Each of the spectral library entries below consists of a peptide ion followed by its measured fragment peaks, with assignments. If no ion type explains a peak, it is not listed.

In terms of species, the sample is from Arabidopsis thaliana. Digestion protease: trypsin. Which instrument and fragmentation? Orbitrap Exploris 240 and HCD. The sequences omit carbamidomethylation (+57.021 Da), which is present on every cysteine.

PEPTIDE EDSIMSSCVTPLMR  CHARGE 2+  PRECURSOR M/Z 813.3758
173.129 18 int. SI-CO
175.119 26 y1
201.125 13 int. SI
217.082 7 a2
227.067 11 b2-H2O
245.078 12 b2
306.160 5 y2
314.100 51 b3-H2O
332.110 45 b3
417.200 15 a4
427.185 31 b4-H2O
445.199 8 b4
499.270 12 y4-NH3
516.299 43 y4
617.348 37 y5
645.249 6 b6-H2O
716.412 21 y6
876.444 27 y7
963.479 49 y8
1050.508 100 y9
1181.552 73 y10
1294.650 7 y11
Assignment confidence: 99%

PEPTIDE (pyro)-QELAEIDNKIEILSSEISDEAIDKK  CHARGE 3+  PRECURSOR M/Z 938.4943
129.103 74 y1-H2O
147.113 45 y1
275.209 51 y2
354.168 100 b3
425.204 53 b4
471.260 24 int. IDNK
554.247 52 b5
617.816 31 y11(2+)
633.818 29 b11(2+)
667.330 29 b6
703.398 39 y6
818.425 31 y7
905.462 98 y8
1018.547 57 y9
1074.060 25 y19(2+)
1130.560 33 y10-NH3
1137.578 33 b10
1147.590 35 y10
1234.625 50 y11
1266.615 99 b11
1321.642 86 y12
1379.716 49 b12
1434.760 30 y13
Assignment confidence: 90%